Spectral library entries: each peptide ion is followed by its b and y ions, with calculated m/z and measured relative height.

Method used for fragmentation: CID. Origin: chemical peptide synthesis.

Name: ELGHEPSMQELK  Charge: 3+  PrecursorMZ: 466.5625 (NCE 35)
130.6021 [1] (y2²⁺)
147.1128 [5] (y1)
195.1234 [1] (y3²⁺)
219.1108 [2] (b4²⁺)
243.1339 [4] (b2)
259.1526 [8] (y4²⁺)
260.1969 [16] (y2)
300.1554 [1] (b3)
324.6729 [29] (y5²⁺)
332.1585 [2] (b6²⁺)
368.1889 [4] (y6²⁺)
389.2395 [17] (y3)
416.7153 [11] (y7²⁺)
437.2143 [8] (b4)
441.1947 [4] (b8²⁺)
481.2366 [1] (y8²⁺)
505.2240 [1] (b9²⁺)
517.2980 [100] (y4)
566.2569 [1] (b5)
569.7453 [15] (b10²⁺)
578.2768 [28] (y10²⁺)
626.2874 [3] (b11²⁺)
634.8188 [10] (y11²⁺)
648.3385 [53] (y5)
663.3097 [1] (b6)
735.3705 [4] (y6)
750.3417 [1] (b7)
832.4233 [1] (y7)
881.3822 [1] (b8)

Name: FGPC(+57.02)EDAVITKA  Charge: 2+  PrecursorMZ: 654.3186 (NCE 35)
205.0972 [1] (b2)
218.1499 [4] (y2)
319.1976 [11] (y3)
359.2107 [1] (y7²⁺)
423.7320 [1] (y8²⁺)
432.2816 [14] (y4)
462.1806 [2] (b4)
503.7473 [1] (y9²⁺)
531.3501 [4] (y5)
552.2737 [100] (y10²⁺)
580.7844 [9] (y11²⁺)
591.2231 [5] (b5)
602.3872 [7] (y6)
609.7948 [34] (b11²⁺)
706.2501 [4] (b6)
717.4141 [6] (y7)
777.2872 [2] (b7)
846.4567 [6] (y8)
876.3557 [11] (b8)
989.4397 [14] (b9)
1006.4874 [2] (y9)
1090.4874 [8] (b10)
1103.5402 [2] (y10)
1160.5616 [1] (y11)

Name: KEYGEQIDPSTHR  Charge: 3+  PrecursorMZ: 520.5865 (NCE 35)
156.5926 [1] (y2²⁺)
175.1190 [3] (y1)
207.1164 [1] (y3²⁺)
250.6324 [1] (y4²⁺)
258.1448 [2] (b2)
299.1588 [85] (y5²⁺)
304.1397 [1] (b5²⁺)
312.1779 [3] (y2)
356.6723 [21] (y6²⁺)
368.1690 [8] (b6²⁺)
413.2143 [15] (y7²⁺)
413.2256 [15] (y3)
421.2082 [8] (b3)
424.7111 [5] (b7²⁺)
477.2436 [4] (y8²⁺)
478.2296 [5] (b4)
482.2245 [19] (b8²⁺)
500.2576 [22] (y4)
541.7649 [1] (y9²⁺)
570.2756 [4] (y10²⁺)
574.2669 [1] (b10²⁺)
597.3104 [100] (y5)
607.2722 [15] (b5)
651.8073 [10] (y11²⁺)
693.3203 [3] (b12²⁺)
712.3373 [32] (y6)
716.3286 [40] (y12²⁺)
735.3308 [44] (b6)
825.4213 [5] (y7)
848.4149 [12] (b7)
953.4799 [1] (y8)
963.4418 [32] (b8)
1139.5439 [1] (y10)
1147.5266 [1] (b10)

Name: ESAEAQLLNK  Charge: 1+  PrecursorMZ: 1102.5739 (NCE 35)
374.2398 [14] (y3)
417.1616 [5] (b4)
487.3239 [74] (y4)
488.1987 [7] (b5)
615.3824 [28] (y5)
616.2573 [26] (b6)
686.4196 [100] (y6)
729.3414 [74] (b7)
815.4622 [27] (y7)
842.4254 [58] (b8)
886.4993 [35] (y8)
956.4683 [38] (b9)
973.5313 [34] (y9)

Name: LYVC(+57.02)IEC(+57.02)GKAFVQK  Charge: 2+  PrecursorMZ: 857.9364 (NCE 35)
275.1714 [6] (y2)
277.1547 [12] (b2)
374.2398 [15] (y3)
376.2231 [7] (b3)
389.2345 [3] (y7²⁺)
469.2498 [2] (y8²⁺)
521.3082 [19] (y4)
536.2537 [11] (b4)
562.2674 [2] (b9²⁺)
590.3132 [6] (y10²⁺)
592.3453 [29] (y5)
649.3378 [11] (b5)
670.3285 [47] (y11²⁺)
671.3201 [5] (b11²⁺)
719.8627 [100] (y12²⁺)
720.8544 [8] (b12²⁺)
777.4617 [28] (y7)
778.3804 [19] (b6)
784.8836 [5] (b13²⁺)
801.3943 [22] (y13²⁺)
937.4924 [44] (y8)
938.4110 [20] (b7)
995.4325 [5] (b8)
1066.5350 [72] (y9)
1123.5275 [10] (b9)
1179.6190 [30] (y10)
1194.5646 [23] (b10)
1339.6497 [31] (y11)
1341.6329 [22] (b11)
1438.7181 [14] (y12)
1440.7014 [33] (b12)
1568.7600 [14] (b13)
1601.7815 [1] (y13)

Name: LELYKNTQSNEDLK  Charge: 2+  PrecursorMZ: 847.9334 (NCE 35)
243.1339 [6] (b2)
260.1969 [14] (y2)
356.2180 [18] (b3)
375.2238 [6] (y3)
417.2036 [1] (y7²⁺)
495.7664 [1] (b8²⁺)
504.2664 [3] (y4)
519.2813 [12] (b4)
524.7489 [2] (y9²⁺)
539.2824 [2] (b9²⁺)
588.7964 [13] (y10²⁺)
596.3038 [1] (b10²⁺)
618.3093 [8] (y5)
647.3763 [5] (b5)
670.3281 [19] (y11²⁺)
705.3414 [29] (y6)
718.3386 [24] (b12²⁺)
726.8701 [80] (y12²⁺)
761.4192 [14] (b6)
774.8807 [3] (b13²⁺)
791.3914 [11] (y13²⁺)
833.4000 [11] (y7)
862.4669 [5] (b7)
934.4476 [32] (y8)
990.5255 [13] (b8)
1048.4906 [100] (y9)
1077.5575 [4] (b9)
1176.5854 [44] (y10)
1191.6005 [3] (b10)
1320.6431 [10] (b11)
1339.6488 [15] (y11)
1435.6699 [61] (b12)
1452.7329 [4] (y12)
1548.7540 [10] (b13)
1581.7755 [1] (y13)

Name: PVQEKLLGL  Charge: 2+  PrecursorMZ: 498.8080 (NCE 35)
189.1234 [12] (y2)
197.1284 [32] (b2)
272.1969 [1] (y5²⁺)
291.6659 [1] (b5²⁺)
302.2074 [6] (y3)
325.1870 [18] (b3)
348.2080 [3] (b6²⁺)
400.7475 [7] (y7²⁺)
404.7500 [17] (b7²⁺)
415.2915 [5] (y4)
433.2607 [18] (b8²⁺)
450.2816 [5] (y8²⁺)
454.2296 [9] (b4)
543.3865 [14] (y5)
582.3246 [8] (b5)
672.4291 [34] (y6)
695.4086 [14] (b6)
800.4876 [100] (y7)
808.4927 [29] (b7)
865.5142 [6] (b8)
899.5560 [12] (y8)

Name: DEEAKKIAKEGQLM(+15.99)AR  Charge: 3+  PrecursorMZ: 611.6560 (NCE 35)
175.1190 [3] (y1)
197.0994 [1] (y3²⁺)
245.0768 [14] (b2)
246.1561 [5] (y2)
287.1294 [1] (b5²⁺)
346.1814 [3] (y6²⁺)
351.1768 [1] (b6²⁺)
374.1194 [10] (b3)
393.1915 [7] (y3)
443.2375 [4] (b8²⁺)
445.1565 [7] (b4)
474.7502 [10] (y8²⁺)
506.2755 [15] (y4)
507.2849 [31] (b9²⁺)
510.2688 [16] (y9²⁺)
566.8108 [20] (y10²⁺)
571.8062 [26] (b10²⁺)
573.2515 [100] (b5)
600.3170 [23] (b11²⁺)
630.8583 [29] (y11²⁺)
634.3341 [6] (y5)
664.3463 [11] (b12²⁺)
691.3556 [34] (y6)
694.9058 [16] (y12²⁺)
701.3464 [9] (b6)
730.4243 [25] (y13²⁺)
794.9456 [43] (y14²⁺)
814.4305 [8] (b7)
820.3982 [28] (y7)
859.4669 [2] (y15²⁺)
885.4677 [9] (b8)
948.4931 [5] (y8)
1013.5626 [3] (b9)
1019.5302 [17] (y9)
1132.6143 [1] (y10)
1142.6052 [1] (b10)
1199.6266 [1] (b11)
1260.7092 [1] (y11)
1327.6852 [1] (b12)
1440.7693 [1] (b13)

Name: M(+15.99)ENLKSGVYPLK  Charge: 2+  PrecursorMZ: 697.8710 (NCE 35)
260.1969 [7] (y2)
277.0853 [14] (b2)
357.2496 [71] (y3)
360.1733 [4] (b6²⁺)
382.2211 [1] (y7²⁺)
391.1282 [28] (b3)
438.2182 [1] (b8²⁺)
504.2122 [35] (b4)
520.3130 [56] (y4)
559.8320 [38] (y10²⁺)
568.2762 [19] (b10²⁺)
619.3813 [9] (y5)
624.3533 [12] (y11²⁺)
624.8183 [12] (b11²⁺)
632.3073 [18] (b5)
676.4028 [61] (y6)
719.3392 [13] (b6)
763.4349 [100] (y7)
776.3607 [4] (b7)
875.4291 [27] (b8)
891.5298 [53] (y8)
1004.6139 [26] (y9)
1038.4924 [61] (b9)
1118.6569 [17] (y10)
1135.5452 [1] (b10)
1247.6995 [7] (y11)
1248.6293 [28] (b11)

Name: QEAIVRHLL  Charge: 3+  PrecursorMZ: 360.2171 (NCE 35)
132.1019 [9] (y1)
245.1860 [13] (y2)
258.1085 [2] (b2)
269.6766 [3] (y4²⁺)
319.2108 [86] (y5²⁺)
329.1456 [1] (b3)
375.7529 [39] (y6²⁺)
382.2449 [1] (y3)
411.2714 [65] (y7²⁺)
417.7327 [7] (b7²⁺)
442.2296 [1] (b4)
474.2747 [100] (b8²⁺)
475.7927 [8] (y8²⁺)
538.3460 [3] (y4)
637.4144 [3] (y5)
697.3992 [1] (b6)
750.4985 [1] (y6)
821.5356 [1] (y7)
834.4581 [1] (b7)

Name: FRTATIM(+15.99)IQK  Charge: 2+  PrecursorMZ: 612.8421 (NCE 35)
275.1714 [21] (y2)
289.1583 [1] (b5²⁺)
304.1768 [14] (b2)
345.7003 [3] (b6²⁺)
375.2149 [1] (y6²⁺)
388.2554 [23] (y3)
405.2245 [11] (b3)
410.7335 [30] (y7²⁺)
419.2180 [31] (b7²⁺)
475.7600 [10] (b8²⁺)
476.2616 [19] (b4)
535.2908 [24] (y4)
539.7893 [12] (b9²⁺)
577.3093 [16] (b5)
648.3749 [9] (y5)
690.3933 [63] (b6)
749.4226 [8] (y6)
820.4597 [11] (y7)
837.4287 [100] (b7)
921.5074 [34] (y8)
950.5128 [86] (b8)
1077.6085 [1] (y9)
1078.5714 [91] (b9)

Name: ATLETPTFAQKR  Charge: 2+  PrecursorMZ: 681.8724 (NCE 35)
286.1761 [1] (b3)
303.2139 [2] (y2)
375.7165 [1] (y6²⁺)
415.2187 [5] (b4)
424.2429 [5] (y7²⁺)
431.2725 [4] (y3)
474.7667 [16] (y8²⁺)
502.3096 [7] (y4)
516.2664 [6] (b5)
539.2880 [6] (y9²⁺)
594.8166 [1] (b11²⁺)
595.8300 [19] (y10²⁺)
613.3192 [1] (b6)
646.3539 [9] (y11²⁺)
649.3780 [7] (y5)
714.3668 [1] (b7)
750.4257 [5] (y6)
847.4785 [100] (y7)
861.4352 [1] (b8)
932.4724 [1] (b9)
948.5261 [36] (y8)
1060.5310 [2] (b10)
1077.5687 [14] (y9)
1188.6259 [1] (b11)
1190.6528 [3] (y10)
1291.7004 [1] (y11)

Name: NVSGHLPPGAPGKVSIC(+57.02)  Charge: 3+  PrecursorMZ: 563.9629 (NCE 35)
179.0485 [3] (y1)
214.1186 [3] (b2)
292.1326 [1] (y2)
301.1506 [1] (b3)
304.6612 [1] (b6²⁺)
332.1783 [1] (y6²⁺)
353.1876 [1] (b7²⁺)
358.1721 [1] (b4)
379.1646 [1] (y3)
380.7047 [100] (y7²⁺)
401.7140 [1] (b8²⁺)
416.2233 [5] (y8²⁺)
430.2247 [1] (b9²⁺)
444.7340 [1] (y9²⁺)
465.7432 [65] (b10²⁺)
478.2330 [1] (y4)
493.2604 [2] (y10²⁺)
495.2310 [1] (b5)
514.2696 [3] (b11²⁺)
541.7868 [3] (y11²⁺)
542.7803 [1] (b12²⁺)
606.8278 [1] (b13²⁺)
608.3151 [2] (b6)
656.3621 [1] (b14²⁺)
663.3494 [3] (y6)
666.8583 [1] (y13²⁺)
695.3690 [1] (y14²⁺)
699.8781 [3] (b15²⁺)
705.3679 [1] (b7)
738.8850 [43] (y15²⁺)
756.4201 [7] (b16²⁺)
760.4022 [35] (y7)
788.4193 [1] (y16²⁺)
831.4393 [1] (y8)
859.4421 [2] (b9)
888.4608 [1] (y9)
930.4792 [33] (b10)
985.5135 [1] (y10)
1082.5663 [1] (y11)

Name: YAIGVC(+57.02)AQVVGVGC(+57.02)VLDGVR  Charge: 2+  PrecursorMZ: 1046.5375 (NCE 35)
331.2088 [6] (y3)
348.1918 [1] (b3)
405.2133 [1] (b4)
446.2358 [5] (y4)
504.2816 [4] (b5)
516.2687 [2] (y10²⁺)
559.3198 [9] (y5)
615.3372 [4] (y12²⁺)
658.3882 [4] (y6)
664.3123 [5] (b6)
679.3665 [5] (y13²⁺)
735.3494 [4] (b7)
794.9003 [4] (y15²⁺)
818.4189 [13] (y7)
844.4346 [3] (y16²⁺)
863.4080 [10] (b8)
872.9453 [5] (y17²⁺)
875.4404 [99] (y8)
929.4873 [23] (y18²⁺)
962.4764 [25] (b9)
965.0059 [1] (y19²⁺)
974.5088 [15] (y9)
1031.5303 [100] (y10)
1061.5448 [17] (b10)
1118.5663 [12] (b11)
1130.5986 [55] (y11)
1217.6348 [46] (b12)
1229.6671 [24] (y12)
1274.6561 [8] (b13)
1357.7256 [11] (y13)
1428.7628 [11] (y14)
1434.6868 [2] (b14)
1533.7552 [6] (b15)
1588.7935 [23] (y15)
1646.8394 [7] (b16)
1687.8618 [2] (y16)
1744.8833 [2] (y17)
1761.8662 [7] (b17)
1818.8877 [1] (b18)
1857.9674 [1] (y18)
1917.9562 [7] (b19)